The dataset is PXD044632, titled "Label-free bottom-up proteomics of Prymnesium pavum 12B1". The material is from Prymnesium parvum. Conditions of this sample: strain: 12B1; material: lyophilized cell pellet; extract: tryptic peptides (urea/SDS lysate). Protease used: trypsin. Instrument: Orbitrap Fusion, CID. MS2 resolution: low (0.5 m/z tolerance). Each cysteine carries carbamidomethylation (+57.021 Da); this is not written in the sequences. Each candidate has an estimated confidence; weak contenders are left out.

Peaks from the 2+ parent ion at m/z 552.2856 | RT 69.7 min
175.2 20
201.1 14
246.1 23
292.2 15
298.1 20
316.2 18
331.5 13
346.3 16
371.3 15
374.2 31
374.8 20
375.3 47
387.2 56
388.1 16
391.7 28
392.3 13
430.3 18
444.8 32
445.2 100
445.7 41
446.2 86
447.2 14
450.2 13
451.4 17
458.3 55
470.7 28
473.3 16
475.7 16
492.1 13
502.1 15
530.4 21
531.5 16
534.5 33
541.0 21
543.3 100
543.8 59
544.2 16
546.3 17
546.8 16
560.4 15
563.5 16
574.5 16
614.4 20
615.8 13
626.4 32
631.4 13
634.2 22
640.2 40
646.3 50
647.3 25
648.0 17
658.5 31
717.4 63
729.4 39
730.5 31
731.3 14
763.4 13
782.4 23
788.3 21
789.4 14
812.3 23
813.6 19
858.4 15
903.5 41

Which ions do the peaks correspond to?
175.2 → y1
246.1 → y2
375.3 → y3
646.3 → y6
717.4 → y7
788.3 → y8
451.4 → y9²⁺
316.2 → b3
387.2 → b4
458.3 → b5
658.5 → b7
729.4 → b8
858.4 → b9
298.1 → b3-H2O
543.3 → parent-H2O²⁺
388.1 → b4+i
647.3 → y6+i
789.4 → y8+i

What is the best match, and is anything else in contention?
1) DSLAASLAEAR | 99%

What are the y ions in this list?
y1, y2, y3, y6, y7, y8 and y9.